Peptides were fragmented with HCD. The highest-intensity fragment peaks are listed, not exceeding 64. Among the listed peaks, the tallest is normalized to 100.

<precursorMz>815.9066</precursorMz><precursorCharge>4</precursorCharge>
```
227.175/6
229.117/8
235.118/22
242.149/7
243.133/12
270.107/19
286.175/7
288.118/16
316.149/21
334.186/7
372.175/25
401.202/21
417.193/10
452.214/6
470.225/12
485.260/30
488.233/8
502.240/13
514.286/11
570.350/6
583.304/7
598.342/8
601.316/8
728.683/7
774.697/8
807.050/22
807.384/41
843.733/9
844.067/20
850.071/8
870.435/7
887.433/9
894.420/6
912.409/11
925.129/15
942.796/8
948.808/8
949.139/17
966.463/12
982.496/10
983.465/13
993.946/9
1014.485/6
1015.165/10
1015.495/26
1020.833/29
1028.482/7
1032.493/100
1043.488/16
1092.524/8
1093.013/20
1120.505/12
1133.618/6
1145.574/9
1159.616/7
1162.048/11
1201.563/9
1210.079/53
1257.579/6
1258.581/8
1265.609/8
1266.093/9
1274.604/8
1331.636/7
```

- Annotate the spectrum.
  - 502.240: y4
- 912.409: y7 +HC(cam)L
- 983.465: y8 +A
- 1120.505: y9 +H
- 1257.579: y10 +H
- 807.384: y13^2+ +QEV
- 894.420: y15^2+ +SS
- 993.946: y17^2+ +AQ
- 1043.488: y18^2+ +V
- 1093.013: y19^2+ +V
- 774.697: y20^3+ +H
- 1210.079: y21^2+ +P
- 807.050: y21^3+
- 887.433: y23^3+ +LQ
- 925.129: y24^3+ +L
- 948.808: y25^3+ +A
- 982.496: y26^3+ +T
- 1020.833: y27^3+ +D
- 316.149: b3 +SLD
- 417.193: b4 +T
- 488.233: b5 +A
- 601.316: b6 +L
- 1032.493: b28^3+
- 1201.563: y21-NH3^2+
- 1265.609: y22-NH3^2+
- 470.225: b5-H2O
- 583.304: b6-H2O
- 227.175: internal-LL
- 229.117: internal-LD
- 235.118: internal-PH
- 242.149: internal-LQ
- 270.107: internal-DTA-H2O
- 286.175: internal-TAL
- 288.118: internal-DTA
- 334.186: internal-PHV
- 401.202: internal-LDTA
- 949.139: y25^3+ iso1
- 1258.581: y10 iso1

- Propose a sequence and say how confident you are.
  SLDTALLQPHVVAQSSQEVHHAHC(cam)LHQAF - near certain

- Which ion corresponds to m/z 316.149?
  m/z 316.149 = b3; the first 3 residues (SLD), charge 1+.

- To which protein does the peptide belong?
  Ubiquitin-like modifier-activating enzyme 7 (UBA7, P41226), residues 266 to 294.